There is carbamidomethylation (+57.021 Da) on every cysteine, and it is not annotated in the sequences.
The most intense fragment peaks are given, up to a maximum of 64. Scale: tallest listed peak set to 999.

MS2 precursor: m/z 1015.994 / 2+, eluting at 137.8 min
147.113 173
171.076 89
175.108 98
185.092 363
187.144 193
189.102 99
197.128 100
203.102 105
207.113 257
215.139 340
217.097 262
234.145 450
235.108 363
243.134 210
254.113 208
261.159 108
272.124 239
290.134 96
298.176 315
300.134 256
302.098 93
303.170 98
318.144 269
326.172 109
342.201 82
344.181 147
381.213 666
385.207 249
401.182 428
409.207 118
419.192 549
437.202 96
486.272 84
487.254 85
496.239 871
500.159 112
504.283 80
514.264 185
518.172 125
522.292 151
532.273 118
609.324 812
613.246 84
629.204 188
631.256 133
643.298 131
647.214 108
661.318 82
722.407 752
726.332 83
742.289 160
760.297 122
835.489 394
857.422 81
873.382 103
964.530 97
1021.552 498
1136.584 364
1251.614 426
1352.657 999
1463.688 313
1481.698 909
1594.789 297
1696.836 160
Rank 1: FSTTLETDDGEILLDFSK - 99%
Matched intensity: 75%; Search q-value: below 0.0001; Precursor neutral mass: 2029.973 Da; Residues the ladder does not order: F1-S2
Labelled peaks: 147.113 -> y1, 175.108 -> internal TT-28, 185.092 -> internal TT-18, 187.144 -> internal TL-28, 197.128 -> internal TL-18, 203.102 -> internal TT, 207.113 -> a2, 215.139 -> internal TL, 217.097 -> b2-18, 234.145 -> y2, 235.108 -> b2, 243.134 -> internal LE, 272.124 -> internal STT-18, 290.134 -> internal STT, 302.098 -> internal DGE, 318.144 -> b3-18, 326.172 -> internal TLE-18, 342.201 -> internal LLD, 344.181 -> internal TLE, 381.213 -> y3, 409.207 -> a4, 419.192 -> b4-18, 437.202 -> b4, 496.239 -> y4, 532.273 -> b5-18, 609.324 -> y5, 661.318 -> b6-18, 722.407 -> y6, 835.489 -> y7, 964.530 -> y8, 1021.552 -> y9, 1136.584 -> y10, 1251.614 -> y11, 1352.657 -> y12, 1463.688 -> y13-18, 1481.698 -> y13, 1594.789 -> y14

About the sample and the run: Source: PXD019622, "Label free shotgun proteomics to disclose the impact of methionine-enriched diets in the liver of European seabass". The specimen is from Dicentrarchus labrax. Experimental condition: material: liver; time: 85 days of feeding. The proteins underwent trypsin digestion. The instrument was Q Exactive.